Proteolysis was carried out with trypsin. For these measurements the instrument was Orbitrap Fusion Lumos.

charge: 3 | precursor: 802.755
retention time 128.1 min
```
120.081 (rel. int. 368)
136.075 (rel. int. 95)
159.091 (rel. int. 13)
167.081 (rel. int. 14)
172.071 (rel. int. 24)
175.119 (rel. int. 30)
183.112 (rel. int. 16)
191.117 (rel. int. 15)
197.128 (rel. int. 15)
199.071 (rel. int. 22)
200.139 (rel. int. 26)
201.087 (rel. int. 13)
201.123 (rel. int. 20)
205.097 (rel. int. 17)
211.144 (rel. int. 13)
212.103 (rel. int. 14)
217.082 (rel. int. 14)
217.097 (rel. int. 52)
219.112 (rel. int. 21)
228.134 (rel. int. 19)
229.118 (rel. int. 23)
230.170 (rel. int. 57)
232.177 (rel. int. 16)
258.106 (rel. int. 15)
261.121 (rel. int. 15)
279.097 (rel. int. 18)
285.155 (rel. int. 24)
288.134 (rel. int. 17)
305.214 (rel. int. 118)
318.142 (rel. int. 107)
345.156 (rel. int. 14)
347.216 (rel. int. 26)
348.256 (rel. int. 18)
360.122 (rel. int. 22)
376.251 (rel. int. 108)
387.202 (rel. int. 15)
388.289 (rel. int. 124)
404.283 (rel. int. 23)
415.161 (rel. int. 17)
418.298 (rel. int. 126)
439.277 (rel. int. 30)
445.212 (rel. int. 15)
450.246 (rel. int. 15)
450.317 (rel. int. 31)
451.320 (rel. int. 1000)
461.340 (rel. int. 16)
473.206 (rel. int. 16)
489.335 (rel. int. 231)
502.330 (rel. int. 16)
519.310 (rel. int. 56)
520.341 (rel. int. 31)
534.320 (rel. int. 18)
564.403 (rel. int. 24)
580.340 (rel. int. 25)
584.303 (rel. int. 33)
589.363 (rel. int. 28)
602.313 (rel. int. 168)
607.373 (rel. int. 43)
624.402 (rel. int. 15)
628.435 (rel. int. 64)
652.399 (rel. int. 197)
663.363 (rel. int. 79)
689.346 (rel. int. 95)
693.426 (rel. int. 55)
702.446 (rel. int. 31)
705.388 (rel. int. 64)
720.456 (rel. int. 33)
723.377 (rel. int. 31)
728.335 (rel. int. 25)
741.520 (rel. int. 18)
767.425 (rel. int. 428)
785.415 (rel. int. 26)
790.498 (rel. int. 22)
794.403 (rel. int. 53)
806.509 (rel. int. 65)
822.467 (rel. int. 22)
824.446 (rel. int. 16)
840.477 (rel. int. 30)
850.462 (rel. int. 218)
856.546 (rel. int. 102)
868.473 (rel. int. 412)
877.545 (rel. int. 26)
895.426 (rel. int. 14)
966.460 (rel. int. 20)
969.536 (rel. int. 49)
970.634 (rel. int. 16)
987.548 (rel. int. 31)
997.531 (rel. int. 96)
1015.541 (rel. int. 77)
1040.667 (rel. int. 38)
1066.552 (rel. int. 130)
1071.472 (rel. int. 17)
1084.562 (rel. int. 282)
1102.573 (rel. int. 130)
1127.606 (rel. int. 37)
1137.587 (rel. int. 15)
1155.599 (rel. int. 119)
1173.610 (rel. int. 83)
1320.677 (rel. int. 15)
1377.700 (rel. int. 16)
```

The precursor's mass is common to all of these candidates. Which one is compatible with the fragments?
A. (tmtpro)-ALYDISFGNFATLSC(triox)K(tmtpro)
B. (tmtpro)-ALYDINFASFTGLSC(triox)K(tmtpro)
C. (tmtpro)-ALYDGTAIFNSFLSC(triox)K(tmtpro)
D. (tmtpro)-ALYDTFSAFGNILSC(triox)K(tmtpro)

D - (tmtpro)-ALYDTFSAFGNILSC(triox)K(tmtpro).

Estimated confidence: 90%
Identified fragments: y1 at 451.320, y2 at 602.313, y3 at 689.346, b1 at 376.251, b2 at 489.335, b3 at 652.399, b4 at 767.425, b5 at 868.473, b6 at 1015.541, b7 at 1102.573, b8 at 1173.610, b9 at 1320.677, b10 at 1377.700, y2-18 at 584.303, b5-18 at 850.462, b6-18 at 997.531, b7-18 at 1084.562, b8-18 at 1155.599, a1 at 348.256, a2 at 461.340, a3 at 624.402, a5 at 840.477, a6 at 987.548, GN internal at 172.071, LS-18 internal at 183.112, AF-28 internal at 191.117, DT-18 internal at 199.071, NI-28 internal at 200.139, LS internal at 201.123, FG internal at 205.097, DT internal at 217.082, AF internal at 219.112, NI internal at 228.134, YD internal at 279.097, GNI internal at 285.155, imm F at 120.081, imm Y at 136.075, whole tag at 305.214